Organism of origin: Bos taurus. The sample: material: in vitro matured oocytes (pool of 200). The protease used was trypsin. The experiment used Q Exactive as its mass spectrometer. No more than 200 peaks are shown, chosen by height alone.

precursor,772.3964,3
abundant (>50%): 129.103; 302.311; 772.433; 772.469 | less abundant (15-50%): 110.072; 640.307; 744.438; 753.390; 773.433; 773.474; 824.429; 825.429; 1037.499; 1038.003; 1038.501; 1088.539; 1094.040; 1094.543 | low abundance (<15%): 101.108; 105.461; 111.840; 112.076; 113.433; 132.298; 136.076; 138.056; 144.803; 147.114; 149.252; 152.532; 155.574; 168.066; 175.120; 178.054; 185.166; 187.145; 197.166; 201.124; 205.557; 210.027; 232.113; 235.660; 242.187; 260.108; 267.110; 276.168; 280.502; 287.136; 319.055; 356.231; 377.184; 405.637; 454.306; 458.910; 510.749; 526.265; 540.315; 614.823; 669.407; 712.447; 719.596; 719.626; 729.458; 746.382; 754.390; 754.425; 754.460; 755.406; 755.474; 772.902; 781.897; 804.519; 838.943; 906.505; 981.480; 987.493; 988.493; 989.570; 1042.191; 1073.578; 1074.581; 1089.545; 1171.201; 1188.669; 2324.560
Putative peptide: KLNITREEQDTYALNSYTR
Conf.: 99%
Lower-ranked matches: n/a
Chemical formula: C99H159N29O35 | Calculated monoisotopic mass: 2314.1553 Da | Explained intensity: 34% | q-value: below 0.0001 | Neutral mass: 2314.167 Da | Order not shown by the fragments: I4-D10, S16-Y17
Fragment annotation: y1 (175.12); y2 (276.17); y4 (526.27); y5 (640.31); y6 (753.39); y7 (824.43); y8 (987.49); y9 (1088.54); y17++ (1037.50); y18++ (1094.04); b2 (242.19); b3 (356.23); b12++ (746.38); b13++ (781.90); a1 (101.11); Imm-Y (136.08); y6 isotope (754.39); y7 isotope (825.43); y8 isotope (988.49); y17++ isotope (1038.00); y17++ 2nd isotope (1038.50); y9 isotope (1089.55); y18++ isotope (1094.54)